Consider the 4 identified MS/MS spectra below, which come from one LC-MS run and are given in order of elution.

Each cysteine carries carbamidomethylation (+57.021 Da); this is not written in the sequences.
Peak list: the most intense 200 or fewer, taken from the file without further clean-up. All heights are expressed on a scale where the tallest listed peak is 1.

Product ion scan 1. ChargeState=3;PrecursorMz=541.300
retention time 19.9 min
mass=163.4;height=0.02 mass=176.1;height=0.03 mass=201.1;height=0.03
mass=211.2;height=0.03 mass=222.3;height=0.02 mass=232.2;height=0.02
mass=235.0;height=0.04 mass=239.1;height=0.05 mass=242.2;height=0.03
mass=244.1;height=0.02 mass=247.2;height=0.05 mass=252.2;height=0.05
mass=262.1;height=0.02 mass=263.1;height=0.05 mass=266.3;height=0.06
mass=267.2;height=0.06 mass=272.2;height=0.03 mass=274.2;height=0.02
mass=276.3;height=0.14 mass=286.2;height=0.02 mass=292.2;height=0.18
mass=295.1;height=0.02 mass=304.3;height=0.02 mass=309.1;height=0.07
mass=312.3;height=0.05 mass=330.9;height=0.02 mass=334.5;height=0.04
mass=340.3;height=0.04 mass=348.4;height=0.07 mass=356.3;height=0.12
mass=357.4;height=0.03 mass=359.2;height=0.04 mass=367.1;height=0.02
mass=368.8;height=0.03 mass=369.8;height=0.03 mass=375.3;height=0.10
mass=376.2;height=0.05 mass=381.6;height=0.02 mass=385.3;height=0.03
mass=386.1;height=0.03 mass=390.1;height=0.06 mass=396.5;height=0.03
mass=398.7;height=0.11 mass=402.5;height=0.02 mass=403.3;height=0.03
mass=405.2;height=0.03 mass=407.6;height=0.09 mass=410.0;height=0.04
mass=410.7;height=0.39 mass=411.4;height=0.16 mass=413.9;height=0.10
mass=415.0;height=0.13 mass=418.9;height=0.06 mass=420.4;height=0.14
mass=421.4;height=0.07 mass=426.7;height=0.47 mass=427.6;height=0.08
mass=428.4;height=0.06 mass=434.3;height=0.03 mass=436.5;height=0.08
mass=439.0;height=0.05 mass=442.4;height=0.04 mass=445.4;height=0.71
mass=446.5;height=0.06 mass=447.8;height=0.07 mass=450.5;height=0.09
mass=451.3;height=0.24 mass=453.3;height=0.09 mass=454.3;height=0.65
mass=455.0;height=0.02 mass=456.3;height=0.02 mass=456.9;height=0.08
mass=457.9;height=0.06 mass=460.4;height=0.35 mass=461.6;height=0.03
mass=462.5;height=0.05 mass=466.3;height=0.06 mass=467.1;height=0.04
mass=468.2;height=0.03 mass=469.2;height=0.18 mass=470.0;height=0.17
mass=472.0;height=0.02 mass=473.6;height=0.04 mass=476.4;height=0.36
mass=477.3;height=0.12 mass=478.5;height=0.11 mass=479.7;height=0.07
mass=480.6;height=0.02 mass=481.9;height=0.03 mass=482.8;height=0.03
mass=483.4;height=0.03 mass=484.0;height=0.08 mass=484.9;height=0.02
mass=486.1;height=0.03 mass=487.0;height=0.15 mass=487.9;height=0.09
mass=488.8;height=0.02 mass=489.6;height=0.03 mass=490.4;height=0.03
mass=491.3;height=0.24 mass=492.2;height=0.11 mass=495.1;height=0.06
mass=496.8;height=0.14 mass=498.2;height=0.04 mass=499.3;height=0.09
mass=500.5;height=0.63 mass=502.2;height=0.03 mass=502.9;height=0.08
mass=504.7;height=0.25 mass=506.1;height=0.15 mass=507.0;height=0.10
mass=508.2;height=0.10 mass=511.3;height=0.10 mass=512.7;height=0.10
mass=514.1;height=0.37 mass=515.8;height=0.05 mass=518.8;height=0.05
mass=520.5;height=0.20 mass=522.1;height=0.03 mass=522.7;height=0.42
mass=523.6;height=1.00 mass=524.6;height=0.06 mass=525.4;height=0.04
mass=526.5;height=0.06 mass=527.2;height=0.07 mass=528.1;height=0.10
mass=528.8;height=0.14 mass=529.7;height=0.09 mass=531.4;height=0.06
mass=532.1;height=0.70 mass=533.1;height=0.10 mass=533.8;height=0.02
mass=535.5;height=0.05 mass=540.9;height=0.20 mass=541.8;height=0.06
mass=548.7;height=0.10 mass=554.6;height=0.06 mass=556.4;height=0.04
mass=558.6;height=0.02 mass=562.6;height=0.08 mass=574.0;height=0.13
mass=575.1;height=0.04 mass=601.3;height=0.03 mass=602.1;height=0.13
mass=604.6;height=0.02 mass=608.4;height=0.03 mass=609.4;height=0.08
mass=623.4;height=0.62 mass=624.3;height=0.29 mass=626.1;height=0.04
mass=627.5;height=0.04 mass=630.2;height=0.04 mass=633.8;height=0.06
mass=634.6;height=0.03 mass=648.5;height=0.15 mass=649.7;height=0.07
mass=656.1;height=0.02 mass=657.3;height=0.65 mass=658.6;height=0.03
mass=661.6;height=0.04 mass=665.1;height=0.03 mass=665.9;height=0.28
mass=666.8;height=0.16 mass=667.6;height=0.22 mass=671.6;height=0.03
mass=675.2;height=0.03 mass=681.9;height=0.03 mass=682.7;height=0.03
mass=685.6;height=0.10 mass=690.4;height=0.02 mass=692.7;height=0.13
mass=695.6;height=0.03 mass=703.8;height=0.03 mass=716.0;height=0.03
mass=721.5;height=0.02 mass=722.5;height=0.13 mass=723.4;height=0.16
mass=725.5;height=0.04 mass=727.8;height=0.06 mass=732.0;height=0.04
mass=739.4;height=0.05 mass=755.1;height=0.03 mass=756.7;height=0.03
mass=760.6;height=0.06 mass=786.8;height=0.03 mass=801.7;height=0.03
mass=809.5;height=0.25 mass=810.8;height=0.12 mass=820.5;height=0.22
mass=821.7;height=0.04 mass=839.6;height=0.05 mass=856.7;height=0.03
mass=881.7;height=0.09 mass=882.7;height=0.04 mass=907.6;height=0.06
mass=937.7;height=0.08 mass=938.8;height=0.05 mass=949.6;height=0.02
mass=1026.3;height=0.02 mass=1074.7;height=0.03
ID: YKQKHQSVFTVTR [0.99]
Bonds covered: 9 of 12
Matched peaks:
  276.3 y2
  292.2 b2
  375.3 y3
  407.6 b6(2+)
  420.4 b3
  469.2 y8(2+)
  476.4 y4
  477.3 y4+i
  500.5 b8(2+)
  574.0 b9(2+)
  602.1 y10(2+)
  623.4 y5
  665.9 y11(2+)
  685.6 b5
  722.5 y6
  809.5 y7

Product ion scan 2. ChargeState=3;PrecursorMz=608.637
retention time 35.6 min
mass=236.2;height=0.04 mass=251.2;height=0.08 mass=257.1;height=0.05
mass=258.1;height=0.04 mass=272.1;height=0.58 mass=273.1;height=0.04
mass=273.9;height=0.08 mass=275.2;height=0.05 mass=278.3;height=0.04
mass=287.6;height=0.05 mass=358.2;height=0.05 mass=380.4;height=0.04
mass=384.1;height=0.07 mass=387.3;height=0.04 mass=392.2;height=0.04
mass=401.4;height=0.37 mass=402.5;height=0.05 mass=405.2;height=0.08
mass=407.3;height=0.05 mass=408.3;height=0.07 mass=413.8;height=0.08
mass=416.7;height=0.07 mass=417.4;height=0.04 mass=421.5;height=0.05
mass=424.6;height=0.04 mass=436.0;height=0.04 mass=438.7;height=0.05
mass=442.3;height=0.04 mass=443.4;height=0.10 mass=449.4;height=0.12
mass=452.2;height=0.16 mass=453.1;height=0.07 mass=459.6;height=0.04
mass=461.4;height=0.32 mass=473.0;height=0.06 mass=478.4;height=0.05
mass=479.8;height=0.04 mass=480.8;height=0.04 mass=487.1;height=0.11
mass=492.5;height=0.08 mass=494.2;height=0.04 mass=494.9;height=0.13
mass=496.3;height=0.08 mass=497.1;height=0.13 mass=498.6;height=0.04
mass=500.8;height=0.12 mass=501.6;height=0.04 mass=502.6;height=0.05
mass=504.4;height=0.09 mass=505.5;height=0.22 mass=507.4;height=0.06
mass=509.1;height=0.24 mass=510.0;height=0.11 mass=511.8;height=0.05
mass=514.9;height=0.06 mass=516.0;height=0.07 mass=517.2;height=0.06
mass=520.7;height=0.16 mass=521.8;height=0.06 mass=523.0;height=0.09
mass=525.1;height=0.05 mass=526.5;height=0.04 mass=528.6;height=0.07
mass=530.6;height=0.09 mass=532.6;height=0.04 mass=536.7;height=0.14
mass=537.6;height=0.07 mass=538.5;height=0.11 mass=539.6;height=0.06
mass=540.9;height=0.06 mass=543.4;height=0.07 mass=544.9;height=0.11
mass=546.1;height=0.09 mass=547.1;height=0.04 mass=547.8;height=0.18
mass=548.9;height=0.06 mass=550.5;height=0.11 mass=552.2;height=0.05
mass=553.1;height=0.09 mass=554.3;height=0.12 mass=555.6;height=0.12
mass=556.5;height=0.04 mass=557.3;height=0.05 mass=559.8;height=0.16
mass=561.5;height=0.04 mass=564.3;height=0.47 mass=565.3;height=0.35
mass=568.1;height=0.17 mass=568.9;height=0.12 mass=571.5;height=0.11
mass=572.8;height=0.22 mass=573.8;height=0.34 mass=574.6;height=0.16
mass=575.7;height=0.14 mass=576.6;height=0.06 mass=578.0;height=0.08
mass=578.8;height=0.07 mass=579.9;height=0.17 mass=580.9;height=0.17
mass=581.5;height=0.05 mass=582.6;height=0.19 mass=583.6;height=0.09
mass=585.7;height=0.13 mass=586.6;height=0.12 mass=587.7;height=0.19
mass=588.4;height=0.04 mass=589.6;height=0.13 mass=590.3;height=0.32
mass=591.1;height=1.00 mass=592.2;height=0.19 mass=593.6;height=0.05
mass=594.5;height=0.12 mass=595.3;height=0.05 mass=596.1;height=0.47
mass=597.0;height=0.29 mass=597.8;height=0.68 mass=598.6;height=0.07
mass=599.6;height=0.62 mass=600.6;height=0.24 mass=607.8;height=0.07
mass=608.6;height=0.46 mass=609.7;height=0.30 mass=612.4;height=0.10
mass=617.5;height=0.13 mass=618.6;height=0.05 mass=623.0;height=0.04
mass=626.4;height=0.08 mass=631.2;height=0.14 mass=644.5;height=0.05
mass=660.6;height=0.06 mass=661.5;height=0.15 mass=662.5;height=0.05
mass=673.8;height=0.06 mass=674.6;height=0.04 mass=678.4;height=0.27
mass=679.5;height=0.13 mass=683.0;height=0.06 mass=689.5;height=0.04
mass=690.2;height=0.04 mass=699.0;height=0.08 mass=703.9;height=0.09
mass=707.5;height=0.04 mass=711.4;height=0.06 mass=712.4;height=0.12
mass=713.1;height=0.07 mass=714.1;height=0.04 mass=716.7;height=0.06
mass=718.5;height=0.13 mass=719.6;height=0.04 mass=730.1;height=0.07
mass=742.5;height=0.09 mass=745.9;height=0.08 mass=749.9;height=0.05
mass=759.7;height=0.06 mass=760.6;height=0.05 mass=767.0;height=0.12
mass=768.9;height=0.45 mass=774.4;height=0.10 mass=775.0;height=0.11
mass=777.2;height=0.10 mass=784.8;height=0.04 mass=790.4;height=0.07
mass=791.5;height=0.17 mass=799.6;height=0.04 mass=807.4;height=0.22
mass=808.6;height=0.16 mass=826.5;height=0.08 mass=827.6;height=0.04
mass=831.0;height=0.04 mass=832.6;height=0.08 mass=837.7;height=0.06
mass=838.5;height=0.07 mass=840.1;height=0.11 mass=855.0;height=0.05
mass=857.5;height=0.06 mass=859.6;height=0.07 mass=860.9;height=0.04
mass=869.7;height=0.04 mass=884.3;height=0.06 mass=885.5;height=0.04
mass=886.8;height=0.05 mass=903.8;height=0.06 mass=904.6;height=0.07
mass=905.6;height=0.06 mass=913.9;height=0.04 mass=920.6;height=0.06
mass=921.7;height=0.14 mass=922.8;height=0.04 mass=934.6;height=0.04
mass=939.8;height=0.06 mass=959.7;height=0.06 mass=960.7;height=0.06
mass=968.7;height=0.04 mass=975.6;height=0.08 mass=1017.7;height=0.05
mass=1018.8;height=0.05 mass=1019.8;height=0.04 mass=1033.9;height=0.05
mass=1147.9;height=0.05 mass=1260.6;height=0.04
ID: FEKVITNANENYEPR [0.99]
Bonds covered: 10 of 14
Matched peaks:
  272.1 y2
  401.4 y3
  402.5 y3+i
  405.2 b3
  443.4 b8-H2O(2+)
  452.2 b8(2+) or y7-H2O(2+)
  461.4 y7(2+)
  497.1 y8(2+)
  564.3 y4
  573.8 b10(2+)
  678.4 y5
  679.5 y5+i
  712.4 b12(2+)
  718.5 b6
  719.6 b6+i
  774.4 y13(2+)
  807.4 y6
  832.6 b7
  1260.6 b11

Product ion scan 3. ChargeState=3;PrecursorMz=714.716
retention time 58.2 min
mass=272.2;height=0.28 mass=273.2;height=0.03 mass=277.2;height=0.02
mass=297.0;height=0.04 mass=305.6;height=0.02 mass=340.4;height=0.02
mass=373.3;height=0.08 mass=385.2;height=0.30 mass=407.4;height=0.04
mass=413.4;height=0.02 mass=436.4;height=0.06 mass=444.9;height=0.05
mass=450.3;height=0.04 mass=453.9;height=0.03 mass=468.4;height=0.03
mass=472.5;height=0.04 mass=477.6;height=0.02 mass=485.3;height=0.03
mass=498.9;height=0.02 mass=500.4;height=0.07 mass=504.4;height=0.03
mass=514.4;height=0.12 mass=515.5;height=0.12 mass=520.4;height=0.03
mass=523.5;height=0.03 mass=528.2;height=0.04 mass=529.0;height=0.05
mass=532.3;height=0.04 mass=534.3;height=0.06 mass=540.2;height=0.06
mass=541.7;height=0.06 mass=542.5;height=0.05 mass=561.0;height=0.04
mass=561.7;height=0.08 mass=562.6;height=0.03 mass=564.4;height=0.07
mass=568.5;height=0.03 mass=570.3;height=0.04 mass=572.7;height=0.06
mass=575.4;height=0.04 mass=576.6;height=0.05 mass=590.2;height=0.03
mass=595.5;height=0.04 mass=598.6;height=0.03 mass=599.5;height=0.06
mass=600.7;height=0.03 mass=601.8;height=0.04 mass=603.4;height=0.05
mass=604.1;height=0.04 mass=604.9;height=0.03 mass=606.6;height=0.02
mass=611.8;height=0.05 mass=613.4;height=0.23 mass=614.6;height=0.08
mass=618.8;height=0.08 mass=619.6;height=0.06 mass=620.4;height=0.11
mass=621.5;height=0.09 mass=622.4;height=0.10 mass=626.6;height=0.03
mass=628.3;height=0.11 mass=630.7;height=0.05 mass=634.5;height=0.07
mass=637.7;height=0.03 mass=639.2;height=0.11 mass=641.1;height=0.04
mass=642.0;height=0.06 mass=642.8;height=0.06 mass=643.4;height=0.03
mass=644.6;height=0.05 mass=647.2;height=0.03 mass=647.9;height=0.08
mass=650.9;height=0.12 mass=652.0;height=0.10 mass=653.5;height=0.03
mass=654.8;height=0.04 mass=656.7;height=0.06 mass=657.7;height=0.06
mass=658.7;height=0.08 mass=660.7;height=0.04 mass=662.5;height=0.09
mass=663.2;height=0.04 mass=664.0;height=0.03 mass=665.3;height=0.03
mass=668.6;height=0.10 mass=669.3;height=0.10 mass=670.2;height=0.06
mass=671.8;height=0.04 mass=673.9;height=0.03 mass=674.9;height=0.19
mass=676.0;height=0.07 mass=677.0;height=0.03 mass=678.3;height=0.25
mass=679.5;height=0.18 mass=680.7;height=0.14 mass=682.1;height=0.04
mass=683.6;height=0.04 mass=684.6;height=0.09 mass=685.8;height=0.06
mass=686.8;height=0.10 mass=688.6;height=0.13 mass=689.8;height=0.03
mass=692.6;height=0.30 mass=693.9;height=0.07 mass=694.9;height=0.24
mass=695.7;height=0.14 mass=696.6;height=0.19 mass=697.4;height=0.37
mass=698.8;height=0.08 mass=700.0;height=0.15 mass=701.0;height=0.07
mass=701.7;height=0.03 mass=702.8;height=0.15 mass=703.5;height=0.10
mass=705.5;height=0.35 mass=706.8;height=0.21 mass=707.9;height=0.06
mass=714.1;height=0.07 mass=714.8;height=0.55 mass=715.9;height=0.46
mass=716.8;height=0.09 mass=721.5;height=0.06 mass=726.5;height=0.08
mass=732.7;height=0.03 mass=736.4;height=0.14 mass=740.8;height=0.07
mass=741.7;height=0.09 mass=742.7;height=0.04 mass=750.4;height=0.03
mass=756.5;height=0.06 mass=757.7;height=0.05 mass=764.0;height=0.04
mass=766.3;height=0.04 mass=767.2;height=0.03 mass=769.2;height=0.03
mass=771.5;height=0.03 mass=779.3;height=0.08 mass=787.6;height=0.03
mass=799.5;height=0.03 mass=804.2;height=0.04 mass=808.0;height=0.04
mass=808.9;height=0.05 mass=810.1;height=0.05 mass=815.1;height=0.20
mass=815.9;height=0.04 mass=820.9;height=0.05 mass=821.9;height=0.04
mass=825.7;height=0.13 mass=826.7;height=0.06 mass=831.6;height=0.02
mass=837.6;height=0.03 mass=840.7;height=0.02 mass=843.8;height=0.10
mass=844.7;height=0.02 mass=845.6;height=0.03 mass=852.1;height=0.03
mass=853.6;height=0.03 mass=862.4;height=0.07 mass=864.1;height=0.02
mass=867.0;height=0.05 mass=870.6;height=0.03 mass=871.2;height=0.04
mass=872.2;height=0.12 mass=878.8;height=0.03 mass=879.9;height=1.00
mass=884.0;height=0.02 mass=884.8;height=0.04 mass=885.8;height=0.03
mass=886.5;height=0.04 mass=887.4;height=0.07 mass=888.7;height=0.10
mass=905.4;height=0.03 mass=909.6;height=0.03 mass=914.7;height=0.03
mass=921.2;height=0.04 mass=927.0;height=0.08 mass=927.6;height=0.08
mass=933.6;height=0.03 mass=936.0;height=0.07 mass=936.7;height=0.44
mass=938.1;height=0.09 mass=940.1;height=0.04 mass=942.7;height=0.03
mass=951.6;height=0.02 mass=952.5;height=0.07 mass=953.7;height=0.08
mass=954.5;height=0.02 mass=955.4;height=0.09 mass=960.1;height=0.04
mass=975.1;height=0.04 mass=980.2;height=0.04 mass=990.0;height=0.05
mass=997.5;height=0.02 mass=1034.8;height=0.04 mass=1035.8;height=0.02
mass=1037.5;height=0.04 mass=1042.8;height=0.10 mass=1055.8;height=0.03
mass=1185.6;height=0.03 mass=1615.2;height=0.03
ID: VVNRADAVQEATFQVELPR [0.99]
Bonds covered: 6 of 18
Matched peaks:
  272.2 y2
  385.2 y3
  514.4 y4
  613.4 y5
  614.6 y5+i
  618.8 b12-H2O(2+)
  628.3 b12(2+)
  692.6 b13-H2O(2+)
  700.0 y12-H2O(2+)
  726.5 b7
  815.1 b15(2+)
  879.9 b16(2+)

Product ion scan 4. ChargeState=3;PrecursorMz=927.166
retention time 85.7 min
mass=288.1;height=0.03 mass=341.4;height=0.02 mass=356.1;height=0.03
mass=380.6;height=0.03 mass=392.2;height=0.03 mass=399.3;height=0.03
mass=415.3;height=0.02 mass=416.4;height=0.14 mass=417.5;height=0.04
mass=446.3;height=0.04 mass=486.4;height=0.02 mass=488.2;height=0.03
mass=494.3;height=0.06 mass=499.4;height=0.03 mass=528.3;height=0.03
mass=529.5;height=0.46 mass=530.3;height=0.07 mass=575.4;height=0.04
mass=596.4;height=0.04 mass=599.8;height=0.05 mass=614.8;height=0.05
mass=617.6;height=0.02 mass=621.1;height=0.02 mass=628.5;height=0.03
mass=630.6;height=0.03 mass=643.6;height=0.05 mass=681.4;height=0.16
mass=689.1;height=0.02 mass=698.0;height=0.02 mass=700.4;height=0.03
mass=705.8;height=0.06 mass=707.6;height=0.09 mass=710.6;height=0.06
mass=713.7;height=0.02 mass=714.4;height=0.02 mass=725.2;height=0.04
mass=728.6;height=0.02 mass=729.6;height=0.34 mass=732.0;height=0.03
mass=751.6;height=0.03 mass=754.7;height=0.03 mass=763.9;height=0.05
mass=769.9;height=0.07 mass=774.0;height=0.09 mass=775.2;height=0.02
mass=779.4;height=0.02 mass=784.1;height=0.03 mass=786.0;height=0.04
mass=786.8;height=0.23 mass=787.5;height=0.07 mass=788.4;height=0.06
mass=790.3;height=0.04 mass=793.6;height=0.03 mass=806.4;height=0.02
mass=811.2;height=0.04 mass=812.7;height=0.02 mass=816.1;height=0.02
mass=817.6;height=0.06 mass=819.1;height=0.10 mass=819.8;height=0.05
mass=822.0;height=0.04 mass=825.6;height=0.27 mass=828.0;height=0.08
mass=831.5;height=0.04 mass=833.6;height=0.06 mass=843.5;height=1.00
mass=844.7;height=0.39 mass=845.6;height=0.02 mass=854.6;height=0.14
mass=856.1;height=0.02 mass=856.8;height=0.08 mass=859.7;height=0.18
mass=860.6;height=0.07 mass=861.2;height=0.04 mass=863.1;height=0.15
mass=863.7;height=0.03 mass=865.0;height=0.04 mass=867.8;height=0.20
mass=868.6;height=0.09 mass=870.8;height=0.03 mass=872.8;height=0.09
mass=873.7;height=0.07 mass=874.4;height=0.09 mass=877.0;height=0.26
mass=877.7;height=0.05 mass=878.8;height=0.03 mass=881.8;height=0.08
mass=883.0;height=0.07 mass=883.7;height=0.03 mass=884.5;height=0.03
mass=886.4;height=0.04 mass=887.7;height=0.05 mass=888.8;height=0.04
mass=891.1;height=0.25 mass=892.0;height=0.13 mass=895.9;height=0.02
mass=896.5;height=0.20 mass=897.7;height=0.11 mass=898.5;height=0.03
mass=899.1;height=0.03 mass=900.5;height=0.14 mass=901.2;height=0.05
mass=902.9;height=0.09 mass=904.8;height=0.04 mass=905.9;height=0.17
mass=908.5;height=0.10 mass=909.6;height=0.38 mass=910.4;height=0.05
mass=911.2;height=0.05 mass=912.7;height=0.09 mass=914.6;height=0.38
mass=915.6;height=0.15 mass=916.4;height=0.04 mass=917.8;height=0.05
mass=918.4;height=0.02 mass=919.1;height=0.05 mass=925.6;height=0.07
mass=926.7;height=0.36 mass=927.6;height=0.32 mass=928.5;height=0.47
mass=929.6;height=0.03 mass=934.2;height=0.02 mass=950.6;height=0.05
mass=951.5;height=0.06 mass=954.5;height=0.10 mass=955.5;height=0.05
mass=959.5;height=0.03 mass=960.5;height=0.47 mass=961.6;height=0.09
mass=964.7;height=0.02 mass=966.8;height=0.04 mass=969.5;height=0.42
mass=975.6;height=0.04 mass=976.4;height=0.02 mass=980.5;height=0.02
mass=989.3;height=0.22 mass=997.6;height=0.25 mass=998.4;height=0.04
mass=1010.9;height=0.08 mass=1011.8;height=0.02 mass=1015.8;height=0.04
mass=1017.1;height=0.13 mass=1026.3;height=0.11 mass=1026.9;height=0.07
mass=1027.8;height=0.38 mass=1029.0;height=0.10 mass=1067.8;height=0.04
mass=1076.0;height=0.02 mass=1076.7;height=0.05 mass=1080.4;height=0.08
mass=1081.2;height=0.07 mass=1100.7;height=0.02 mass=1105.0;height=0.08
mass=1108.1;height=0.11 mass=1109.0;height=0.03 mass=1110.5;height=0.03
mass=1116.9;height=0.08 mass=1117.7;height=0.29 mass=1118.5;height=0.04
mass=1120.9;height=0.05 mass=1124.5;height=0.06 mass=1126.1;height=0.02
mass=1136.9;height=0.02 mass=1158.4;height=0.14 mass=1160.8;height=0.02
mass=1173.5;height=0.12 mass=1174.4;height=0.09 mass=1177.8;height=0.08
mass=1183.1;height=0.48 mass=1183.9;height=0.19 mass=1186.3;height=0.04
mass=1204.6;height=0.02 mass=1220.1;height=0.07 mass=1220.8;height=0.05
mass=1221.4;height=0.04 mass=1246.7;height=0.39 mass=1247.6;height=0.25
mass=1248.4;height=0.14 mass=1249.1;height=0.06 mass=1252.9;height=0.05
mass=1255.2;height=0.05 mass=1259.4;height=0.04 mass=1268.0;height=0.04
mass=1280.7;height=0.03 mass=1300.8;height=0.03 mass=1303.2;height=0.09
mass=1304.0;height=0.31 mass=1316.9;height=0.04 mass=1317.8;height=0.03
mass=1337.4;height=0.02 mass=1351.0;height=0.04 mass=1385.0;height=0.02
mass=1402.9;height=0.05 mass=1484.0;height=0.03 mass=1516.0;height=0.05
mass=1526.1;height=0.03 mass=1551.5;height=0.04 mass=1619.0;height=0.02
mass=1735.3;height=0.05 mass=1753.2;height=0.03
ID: DSLSFSNTNNKGLFQVLAGGTVLQLR [0.90]
Bonds covered: 12 of 25
Matched peaks:
  416.4 y3
  417.5 y3+i
  529.5 y4
  530.3 y4+i
  628.5 y5
  729.6 y6
  786.8 y15(2+)
  825.6 y8-H2O
  843.5 y8
  877.0 b16(2+)
  914.6 y9
  915.6 y9+i
  964.7 y18(2+)
  969.5 b18(2+)
  997.6 b19(2+)
  1017.1 b20-H2O(2+)
  1026.3 b20(2+)
  1027.8 y10
  1029.0 y10+i
  1183.1 b23(2+)
  1246.7 b24(2+)
  1303.2 b25(2+)

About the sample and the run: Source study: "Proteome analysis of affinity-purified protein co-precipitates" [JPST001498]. Organism(s): Mus musculus. Experimental condition: strain: 3T3-L1; material: pre-adipocyte cells; treatment: empty vector control; extract: tandem affinity purification (anti-FLAG then anti-JMJD1A). Protease for the digest: trypsin. Measurements were performed with LTQ Orbitrap Elite as the instrument. Low-resolution MS/MS; allow 0.5 m/z on fragment masses.